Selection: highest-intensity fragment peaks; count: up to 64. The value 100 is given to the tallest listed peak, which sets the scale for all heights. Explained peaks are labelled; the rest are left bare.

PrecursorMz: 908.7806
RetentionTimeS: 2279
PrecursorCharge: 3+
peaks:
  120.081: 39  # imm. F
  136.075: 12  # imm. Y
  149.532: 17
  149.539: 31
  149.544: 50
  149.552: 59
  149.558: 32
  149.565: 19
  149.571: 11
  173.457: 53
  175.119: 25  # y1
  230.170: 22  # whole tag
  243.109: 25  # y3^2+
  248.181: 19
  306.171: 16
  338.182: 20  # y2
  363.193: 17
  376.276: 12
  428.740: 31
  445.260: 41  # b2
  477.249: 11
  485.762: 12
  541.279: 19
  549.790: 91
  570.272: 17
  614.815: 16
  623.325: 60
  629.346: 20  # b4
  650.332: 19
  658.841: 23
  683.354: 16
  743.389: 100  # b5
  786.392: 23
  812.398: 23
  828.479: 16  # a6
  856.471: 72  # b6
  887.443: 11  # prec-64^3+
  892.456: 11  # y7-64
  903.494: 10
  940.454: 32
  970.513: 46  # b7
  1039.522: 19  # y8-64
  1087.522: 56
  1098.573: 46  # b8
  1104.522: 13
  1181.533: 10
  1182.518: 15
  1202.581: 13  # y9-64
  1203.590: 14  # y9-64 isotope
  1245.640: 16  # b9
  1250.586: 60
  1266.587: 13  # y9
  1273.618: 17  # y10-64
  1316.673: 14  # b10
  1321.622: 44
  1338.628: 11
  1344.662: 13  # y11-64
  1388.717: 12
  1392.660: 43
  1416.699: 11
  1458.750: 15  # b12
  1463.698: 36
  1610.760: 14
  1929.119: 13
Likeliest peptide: [TMT6plex]-TNPSNINQFAAAYFQELTM[Oxidation]YR
Confidence: confident
Modifications: a TMT 6/10/11-plex tag on the N-terminus and oxidation on M19
Chemical formula: C119[13C]4H183N30[15N]O37S
Calculated mass: 2723.3216 Da
Backbone bonds with an ion: 12 of 20
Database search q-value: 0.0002
Residues the ladder does not order: T1-N2, P3-S4, Y13-T18

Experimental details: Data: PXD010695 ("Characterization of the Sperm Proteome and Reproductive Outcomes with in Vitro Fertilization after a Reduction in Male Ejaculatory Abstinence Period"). Origin (species): Homo sapiens. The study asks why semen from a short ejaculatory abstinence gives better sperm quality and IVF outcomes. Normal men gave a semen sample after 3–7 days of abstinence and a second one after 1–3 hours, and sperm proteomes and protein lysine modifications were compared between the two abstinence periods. Sample details: material: sperm from semen; clinical group: normal. Digested with trypsin. The instrument was Orbitrap Fusion, and the fragmentation method was HCD.